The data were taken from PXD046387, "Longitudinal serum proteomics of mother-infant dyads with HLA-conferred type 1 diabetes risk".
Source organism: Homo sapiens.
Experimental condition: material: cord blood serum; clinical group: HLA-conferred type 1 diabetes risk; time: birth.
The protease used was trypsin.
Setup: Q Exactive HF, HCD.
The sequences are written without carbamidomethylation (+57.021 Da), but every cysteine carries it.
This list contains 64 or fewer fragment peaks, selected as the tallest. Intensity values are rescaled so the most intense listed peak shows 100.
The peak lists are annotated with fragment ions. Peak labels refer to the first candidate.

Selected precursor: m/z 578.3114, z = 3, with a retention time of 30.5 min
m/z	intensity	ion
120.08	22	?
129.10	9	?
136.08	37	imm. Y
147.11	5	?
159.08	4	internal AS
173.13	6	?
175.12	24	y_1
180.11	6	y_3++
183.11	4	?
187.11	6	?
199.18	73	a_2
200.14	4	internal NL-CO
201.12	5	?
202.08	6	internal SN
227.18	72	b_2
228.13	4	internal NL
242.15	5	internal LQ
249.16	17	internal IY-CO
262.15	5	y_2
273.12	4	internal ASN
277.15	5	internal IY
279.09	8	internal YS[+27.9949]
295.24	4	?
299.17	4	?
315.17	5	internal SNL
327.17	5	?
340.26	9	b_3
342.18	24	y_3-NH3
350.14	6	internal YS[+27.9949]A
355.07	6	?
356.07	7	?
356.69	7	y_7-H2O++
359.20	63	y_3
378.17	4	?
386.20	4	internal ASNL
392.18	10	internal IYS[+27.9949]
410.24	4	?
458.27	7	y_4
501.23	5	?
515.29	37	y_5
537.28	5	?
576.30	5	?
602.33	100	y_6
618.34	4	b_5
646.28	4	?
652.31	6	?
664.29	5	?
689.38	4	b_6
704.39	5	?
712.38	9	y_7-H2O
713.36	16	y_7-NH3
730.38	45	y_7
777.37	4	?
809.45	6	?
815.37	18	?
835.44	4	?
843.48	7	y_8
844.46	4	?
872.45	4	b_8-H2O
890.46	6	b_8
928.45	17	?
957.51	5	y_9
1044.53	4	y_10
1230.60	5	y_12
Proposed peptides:
1. LLIYS[+27.9949]ASNLQSGVPSR (85%)
Formula: C76H125N21O25 | Bond coverage: 14 of 15 | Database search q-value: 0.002 | Order not shown by the fragments: none